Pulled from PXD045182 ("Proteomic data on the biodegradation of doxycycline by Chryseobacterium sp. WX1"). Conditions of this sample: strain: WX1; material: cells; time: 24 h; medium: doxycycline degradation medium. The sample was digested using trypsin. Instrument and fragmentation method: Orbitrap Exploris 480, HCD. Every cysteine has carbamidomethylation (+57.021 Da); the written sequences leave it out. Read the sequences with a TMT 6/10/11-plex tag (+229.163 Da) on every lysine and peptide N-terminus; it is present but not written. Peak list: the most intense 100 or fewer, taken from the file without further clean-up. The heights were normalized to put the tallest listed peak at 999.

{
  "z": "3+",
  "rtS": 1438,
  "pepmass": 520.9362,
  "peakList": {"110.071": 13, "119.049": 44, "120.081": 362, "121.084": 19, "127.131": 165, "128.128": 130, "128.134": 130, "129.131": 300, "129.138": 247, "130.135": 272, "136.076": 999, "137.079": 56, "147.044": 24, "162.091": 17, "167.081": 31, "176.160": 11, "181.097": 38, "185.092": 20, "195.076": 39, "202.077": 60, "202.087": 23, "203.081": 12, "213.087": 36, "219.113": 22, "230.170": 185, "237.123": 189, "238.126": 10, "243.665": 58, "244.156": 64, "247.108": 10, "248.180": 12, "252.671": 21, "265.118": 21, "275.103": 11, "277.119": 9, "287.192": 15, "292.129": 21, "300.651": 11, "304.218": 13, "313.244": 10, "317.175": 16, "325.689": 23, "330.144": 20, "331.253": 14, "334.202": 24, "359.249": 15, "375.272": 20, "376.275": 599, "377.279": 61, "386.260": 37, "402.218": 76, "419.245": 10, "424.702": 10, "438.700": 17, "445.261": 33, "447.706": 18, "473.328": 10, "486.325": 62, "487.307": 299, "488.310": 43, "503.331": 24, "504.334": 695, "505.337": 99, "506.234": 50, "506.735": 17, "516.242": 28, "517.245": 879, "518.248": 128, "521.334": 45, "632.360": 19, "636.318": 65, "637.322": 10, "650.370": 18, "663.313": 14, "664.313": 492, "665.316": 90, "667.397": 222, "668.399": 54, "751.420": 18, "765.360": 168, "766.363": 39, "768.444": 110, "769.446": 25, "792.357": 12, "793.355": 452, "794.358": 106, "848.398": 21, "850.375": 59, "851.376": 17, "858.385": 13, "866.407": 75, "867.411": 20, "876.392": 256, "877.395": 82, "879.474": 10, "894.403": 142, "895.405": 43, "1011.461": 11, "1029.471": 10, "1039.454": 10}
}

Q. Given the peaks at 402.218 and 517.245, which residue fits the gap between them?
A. The difference is 115.027, which corresponds to aspartate (D), residue mass 115.027.

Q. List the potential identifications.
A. GDDFETYQK (99%)

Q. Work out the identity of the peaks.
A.
| m/z | ion |
|---|---|
| 136.08 | immonium Y |
| 517.25 | b(3) |
| 504.33 | y(2) |
| 376.28 | y(1) |
| 664.31 | b(4) |
| 793.36 | b(5) |
| 120.08 | immonium F |
| 129.13 | reporter |
| 487.31 | y(2)-NH3 |
| 130.14 | reporter |
| 876.39 | b(6)-H2O |
| 129.14 | reporter |
| 667.40 | y(3) |
| 237.12 | internal TY-CO |
| 230.17 | cleaved tag |
| 765.36 | a(5) |
| 127.13 | reporter |
| 894.40 | b(6) |
| 128.13 | reporter |
| 128.13 | reporter |
| 518.25 | b(3) 13C |
| 768.44 | y(4) |
| 794.36 | b(5) 13C |
| 505.34 | y(2) 13C |
| 665.32 | b(4) 13C |
| 877.40 | b(6)-H2O 13C |
| 402.22 | b(2) |
| 866.41 | a(6) |
| 636.32 | a(4) |
| 244.16 | y(2)-NH3²⁺ |
| 486.33 | y(2)-H2O |
| 377.28 | y(1) 13C |
| 137.08 | immonium Y 13C |
| 668.40 | y(3) 13C |
| 488.31 | y(2)-NH3 13C |
| 895.41 | b(6) 13C |
| 766.36 | a(5) 13C |
| 769.45 | y(4) 13C |
| 334.20 | y(3)²⁺ |
| 325.69 | y(3)-NH3²⁺ |
| 265.12 | internal TY |
| 292.13 | internal YQ |
| 252.67 | y(2)²⁺ |
| 867.41 | a(6) 13C |
| 121.08 | immonium F 13C |
| 650.37 | y(3)-NH3 |
| 751.42 | y(4)-NH3 |
| 359.25 | y(1)-NH3 |
| 287.19 | b(1) |
| 879.47 | y(5)-H2O |
| 247.11 | internal TY-H2O |
| 238.13 | internal TY-CO 13C |
| 637.32 | a(4) 13C |
| 1039.45 | b(7)-H2O |
| 277.12 | internal FE |

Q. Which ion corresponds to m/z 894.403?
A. m/z 894.403 is labelled b(6), which refers to the first 6 residues (GDDFET), charge 1+.

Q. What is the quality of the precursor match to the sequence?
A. The computed m/z is 520.9364; the error is therefore -0.4 ppm.

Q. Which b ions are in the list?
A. b1, b2, b3, b4, b5 and b6.

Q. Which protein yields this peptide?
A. Prevent-host-death protein (EU348_00995, A0A411DHI6, Chryseobacterium indologenes), residues 72 to 80.